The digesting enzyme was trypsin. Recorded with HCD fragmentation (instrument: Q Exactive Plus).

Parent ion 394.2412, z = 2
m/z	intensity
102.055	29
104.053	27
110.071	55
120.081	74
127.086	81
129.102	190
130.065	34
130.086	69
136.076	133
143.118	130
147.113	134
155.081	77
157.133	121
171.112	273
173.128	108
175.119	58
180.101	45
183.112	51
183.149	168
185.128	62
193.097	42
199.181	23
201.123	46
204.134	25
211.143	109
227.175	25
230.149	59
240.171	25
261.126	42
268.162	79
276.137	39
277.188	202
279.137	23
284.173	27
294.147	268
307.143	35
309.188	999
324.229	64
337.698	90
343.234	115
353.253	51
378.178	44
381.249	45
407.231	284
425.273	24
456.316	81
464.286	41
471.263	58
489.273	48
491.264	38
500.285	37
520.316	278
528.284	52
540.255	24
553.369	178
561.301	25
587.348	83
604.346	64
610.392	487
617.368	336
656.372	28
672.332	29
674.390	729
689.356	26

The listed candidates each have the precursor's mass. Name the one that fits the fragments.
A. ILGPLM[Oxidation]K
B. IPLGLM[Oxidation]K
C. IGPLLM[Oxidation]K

C, sequence IGPLLM[Oxidation]K.

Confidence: 99%
Interpreted peaks: y5^2+ (309.188) | y6 (674.390) | y6-64 (610.392) | y5 (617.368) | y3 (407.231) | y4 (520.316) | b2 (171.112) | y2 (294.147) | y5-64^2+ (277.188) | y1-18 (129.102) | y5-64 (553.369) | int PL-28 (183.149) | y1 (147.113) | a2 (143.118) | y3-64 (343.234) | int PL (211.143) | y6^2+ (337.698) | int GP-28 (127.086) | y4-64 (456.316) | b3 (268.162) | int GP (155.081) | y1-17 (130.086) | int PLL (324.229) | y2-64 (230.149) | int PLLM[Oxidation] (471.263) | a4 (353.253) | b4 (381.249) | int LM[Oxidation] (261.126) | y2-18 (276.137) | immonium M (104.053) | a3 (240.171) | int LL (227.175) | int LL-28 (199.181)